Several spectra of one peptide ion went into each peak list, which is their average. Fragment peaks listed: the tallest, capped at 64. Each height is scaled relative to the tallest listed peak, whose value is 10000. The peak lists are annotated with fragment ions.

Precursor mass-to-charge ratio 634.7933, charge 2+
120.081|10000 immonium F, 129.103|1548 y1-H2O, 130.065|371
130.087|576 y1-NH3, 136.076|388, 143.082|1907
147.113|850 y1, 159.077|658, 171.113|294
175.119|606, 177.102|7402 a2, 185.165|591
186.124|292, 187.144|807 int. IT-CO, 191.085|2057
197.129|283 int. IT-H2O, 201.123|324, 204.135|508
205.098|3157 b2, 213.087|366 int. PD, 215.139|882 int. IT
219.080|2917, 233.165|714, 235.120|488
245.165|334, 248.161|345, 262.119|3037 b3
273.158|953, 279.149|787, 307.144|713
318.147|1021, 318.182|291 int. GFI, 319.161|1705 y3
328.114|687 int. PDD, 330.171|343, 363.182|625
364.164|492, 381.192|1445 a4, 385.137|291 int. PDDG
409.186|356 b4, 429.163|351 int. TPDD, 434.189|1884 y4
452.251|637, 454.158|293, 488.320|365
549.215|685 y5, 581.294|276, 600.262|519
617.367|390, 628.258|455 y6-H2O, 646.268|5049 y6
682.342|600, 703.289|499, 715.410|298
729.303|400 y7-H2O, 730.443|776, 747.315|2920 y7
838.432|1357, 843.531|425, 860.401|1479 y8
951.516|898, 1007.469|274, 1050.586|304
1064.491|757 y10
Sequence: GFGFITPDDGS[+27.9949]K
Estimated probability: 98%
Formula: C57H81N13O20
Calculated monoisotopic mass: 1267.5721 Da
Explained intensity: 65%
Bond coverage: 9 of 11

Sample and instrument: Sample: Escherichia coli. For these spectra the fragmentation method was HCD.